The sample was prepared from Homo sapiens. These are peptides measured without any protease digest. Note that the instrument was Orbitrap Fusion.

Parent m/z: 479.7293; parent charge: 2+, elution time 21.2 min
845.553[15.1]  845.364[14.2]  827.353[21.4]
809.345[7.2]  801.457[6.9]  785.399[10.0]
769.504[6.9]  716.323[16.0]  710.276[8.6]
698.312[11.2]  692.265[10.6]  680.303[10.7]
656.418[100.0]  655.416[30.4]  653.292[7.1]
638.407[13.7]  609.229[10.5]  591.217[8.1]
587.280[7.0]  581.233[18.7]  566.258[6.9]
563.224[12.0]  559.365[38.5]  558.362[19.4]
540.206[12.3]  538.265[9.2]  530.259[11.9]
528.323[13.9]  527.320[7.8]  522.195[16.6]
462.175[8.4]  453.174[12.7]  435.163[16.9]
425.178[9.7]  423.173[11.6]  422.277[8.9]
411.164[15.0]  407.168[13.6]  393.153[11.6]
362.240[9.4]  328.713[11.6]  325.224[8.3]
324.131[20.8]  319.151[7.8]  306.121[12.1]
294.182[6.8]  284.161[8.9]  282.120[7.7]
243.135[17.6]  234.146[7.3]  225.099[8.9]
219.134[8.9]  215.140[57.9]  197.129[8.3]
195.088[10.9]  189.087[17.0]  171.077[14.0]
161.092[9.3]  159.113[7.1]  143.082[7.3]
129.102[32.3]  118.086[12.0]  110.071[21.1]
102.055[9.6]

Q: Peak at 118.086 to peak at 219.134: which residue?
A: Measured gap 101.048 versus residue mass 101.048: a match to threonine (T).

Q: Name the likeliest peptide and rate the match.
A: LEEGHSSTV
Conf.: firm

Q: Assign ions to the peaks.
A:
mz,ion
102.055,immonium E
110.071,immonium H
118.086,y1
215.140,a2
219.134,y2
243.135,b2
282.120,internal GHS
306.121,internal EGH-H2O
324.131,internal EGH
411.164,internal EGHS
453.174,internal EEGH
530.259,y5
538.265,a5
566.258,b5
587.280,y6
653.292,b6
698.312,y7-H2O
716.323,y7
827.353,y8-H2O
845.364,y8

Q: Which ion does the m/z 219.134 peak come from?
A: m/z 219.134 is due to y2, that is, the last 2 residues (TV), charge 1+.

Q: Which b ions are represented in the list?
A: b2, b5 and b6.

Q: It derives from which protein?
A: mRNA cap guanine-N(7) methyltransferase (RNMT, O43148), residues 141 to 149.

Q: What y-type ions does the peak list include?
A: y1, y2, y5, y6, y7 and y8.